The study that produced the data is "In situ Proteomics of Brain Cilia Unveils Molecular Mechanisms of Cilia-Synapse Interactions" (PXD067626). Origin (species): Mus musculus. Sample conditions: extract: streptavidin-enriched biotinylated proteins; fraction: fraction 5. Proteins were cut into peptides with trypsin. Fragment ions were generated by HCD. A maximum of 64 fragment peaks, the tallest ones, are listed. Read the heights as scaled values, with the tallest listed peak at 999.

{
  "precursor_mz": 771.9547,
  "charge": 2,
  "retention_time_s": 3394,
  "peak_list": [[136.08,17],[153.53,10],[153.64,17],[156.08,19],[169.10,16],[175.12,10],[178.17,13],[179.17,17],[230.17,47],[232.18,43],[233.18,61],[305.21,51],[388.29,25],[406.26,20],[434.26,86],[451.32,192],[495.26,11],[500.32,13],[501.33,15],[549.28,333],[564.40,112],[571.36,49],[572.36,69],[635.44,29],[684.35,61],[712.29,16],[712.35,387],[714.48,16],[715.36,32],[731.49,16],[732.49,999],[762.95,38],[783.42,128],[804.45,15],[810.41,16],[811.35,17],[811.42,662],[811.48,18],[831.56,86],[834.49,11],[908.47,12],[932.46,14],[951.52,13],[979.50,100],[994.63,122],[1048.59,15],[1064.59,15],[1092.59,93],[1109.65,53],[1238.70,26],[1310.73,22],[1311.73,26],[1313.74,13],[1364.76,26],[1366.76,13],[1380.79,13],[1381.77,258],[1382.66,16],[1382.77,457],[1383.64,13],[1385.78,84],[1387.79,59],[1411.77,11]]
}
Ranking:
#1 (tmtpro)-EDYVPALK(tmtpro), very high
PTMs: a TMTpro tag on the N-terminus and a TMTpro tag on K8
Molecular formula: C59[13C]14H117N11[15N]4O20
Matched intensity: 69%
Neutral mass: 1541.895 Da
Stretches of unproven order: none
Labelled peaks:
mz,ion
732.49,y4
811.42,b4
712.35,b3
549.28,b2
451.32,y1
783.42,a4
994.63,y6
564.40,y2
979.50,b6
1092.59,b7
434.26,b1
831.56,y5
684.35,a3
1109.65,y7
305.21,tag ion
762.95,precursor-H2O++
635.44,y3
406.26,a1
136.08,imm(Y)
169.10,int. PA
714.48,y4-H2O
1064.59,a7
951.52,a6
908.47,b5